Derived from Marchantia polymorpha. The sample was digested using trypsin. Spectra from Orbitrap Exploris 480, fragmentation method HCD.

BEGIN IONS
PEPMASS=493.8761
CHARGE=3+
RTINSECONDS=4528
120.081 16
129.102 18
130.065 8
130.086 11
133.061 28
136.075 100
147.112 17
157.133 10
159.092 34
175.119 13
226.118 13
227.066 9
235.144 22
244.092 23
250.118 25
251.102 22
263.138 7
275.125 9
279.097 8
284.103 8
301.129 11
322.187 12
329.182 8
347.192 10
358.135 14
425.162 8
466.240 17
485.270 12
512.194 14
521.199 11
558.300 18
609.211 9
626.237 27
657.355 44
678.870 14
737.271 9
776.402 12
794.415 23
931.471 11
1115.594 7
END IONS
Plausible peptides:
  VYWNYQNSTC[Methylthio]R - 0.99
Mass error: -0.4 ppm
Share of listed intensity explained: 35%
Bonds covered: 5 of 10
Order not fixed by the main ion series: V1-Y2, W3-Q6, T9-C10
Annotation: {"136.075": "imm Y", "159.092": "imm W", "175.119": "y1", "235.144": "a2", "263.138": "b2", "425.162": "y3", "512.194": "y4", "609.211": "y5-NH3", "626.237": "y5", "737.271": "y6-NH3"}